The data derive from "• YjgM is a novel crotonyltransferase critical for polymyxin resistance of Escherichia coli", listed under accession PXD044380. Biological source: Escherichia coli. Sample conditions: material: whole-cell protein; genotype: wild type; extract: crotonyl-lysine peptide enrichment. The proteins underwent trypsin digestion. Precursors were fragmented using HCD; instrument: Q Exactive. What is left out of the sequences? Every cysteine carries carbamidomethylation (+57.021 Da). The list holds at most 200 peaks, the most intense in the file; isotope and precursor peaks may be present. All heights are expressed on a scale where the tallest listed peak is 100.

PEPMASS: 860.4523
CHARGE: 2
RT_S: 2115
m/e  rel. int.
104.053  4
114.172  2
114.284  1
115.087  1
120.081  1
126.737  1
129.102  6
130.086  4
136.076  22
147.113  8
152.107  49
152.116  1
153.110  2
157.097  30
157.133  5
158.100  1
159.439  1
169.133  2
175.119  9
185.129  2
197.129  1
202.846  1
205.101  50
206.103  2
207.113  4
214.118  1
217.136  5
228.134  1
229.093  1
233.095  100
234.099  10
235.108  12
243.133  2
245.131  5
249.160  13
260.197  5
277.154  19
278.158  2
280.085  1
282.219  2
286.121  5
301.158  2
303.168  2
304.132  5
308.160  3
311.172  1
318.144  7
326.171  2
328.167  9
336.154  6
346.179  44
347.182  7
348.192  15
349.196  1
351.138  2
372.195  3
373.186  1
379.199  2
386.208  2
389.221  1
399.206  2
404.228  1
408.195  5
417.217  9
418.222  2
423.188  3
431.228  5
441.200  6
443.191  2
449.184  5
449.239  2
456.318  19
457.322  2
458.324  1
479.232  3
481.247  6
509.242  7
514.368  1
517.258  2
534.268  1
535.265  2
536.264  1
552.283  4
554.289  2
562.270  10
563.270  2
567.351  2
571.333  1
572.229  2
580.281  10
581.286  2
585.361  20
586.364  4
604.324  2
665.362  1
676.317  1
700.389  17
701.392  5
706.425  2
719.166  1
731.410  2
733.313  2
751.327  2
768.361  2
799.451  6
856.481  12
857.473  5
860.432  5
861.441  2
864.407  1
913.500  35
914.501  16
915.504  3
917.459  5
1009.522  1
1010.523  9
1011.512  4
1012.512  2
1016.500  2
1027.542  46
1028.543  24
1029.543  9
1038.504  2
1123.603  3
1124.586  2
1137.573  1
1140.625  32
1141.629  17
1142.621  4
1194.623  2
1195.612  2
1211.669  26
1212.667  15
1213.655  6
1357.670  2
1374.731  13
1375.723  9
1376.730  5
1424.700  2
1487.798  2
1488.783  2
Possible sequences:
#1 TMLYAINGGVDEK[Crotonyl]LK [firm]
Mods: crotonylation on K13
Theoretical neutral mass: 1718.8913 Da
Mass error: -0.7 ppm
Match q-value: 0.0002
Organism: Escherichia coli
Neutral mass: 1718.890 Da
Ion assignments: imm(M) (104.05); y1-H2O (129.10); y1-NH3 (130.09); imm(Y) (136.08); y1 (147.11); int. GV (157.10); int. AI-CO (157.13); int. GV isotope (158.10); int. AI (185.13); a2 (205.10); a2 isotope (206.10); int. YA-CO (207.11); int. GGV (214.12); int. ML-CO (217.14); int. IN (228.13); int. NGG (229.09); b2 (233.10); b2 isotope (234.10); int. YA (235.11); int. ML (245.13); int. LY-CO (249.16); y2 (260.20); int. LY (277.15); int. LY isotope (278.16); int. EK[Crotonyl]-H2O (308.16); int. EK[Crotonyl] (326.17); b3-H2O (328.17); b3 (346.18); b3 isotope (347.18); int. LYA (348.19); int. LYA isotope (349.20); int. MLY (408.20); int. DEK[Crotonyl]-H2O (423.19); int. DEK[Crotonyl] (441.20); y3 (456.32); y3 isotope (457.32); y3 2nd isotope (458.32); int. MLYA (479.23); a4 (481.25); b4 (509.24); a5 (552.28); b5-H2O (562.27); b5-H2O isotope (563.27); y4-H2O (567.35); b5 (580.28); b5 isotope (581.29); y4 (585.36); y4 isotope (586.36); y5 (700.39); y5 isotope (701.39); y6 (799.45); y7 (856.48); y8 (913.50); y8 isotope (914.50); y8 2nd isotope (915.50); y9-H2O (1009.52); y9-NH3 (1010.52); y9 (1027.54); y9 isotope (1028.54); y9 2nd isotope (1029.54); y10-NH3 (1123.60); y10 (1140.63); y10 isotope (1141.63); y11 (1211.67); y11 isotope (1212.67); y12 (1374.73); y12 isotope (1375.72); y12 2nd isotope (1376.73); y13 (1487.80)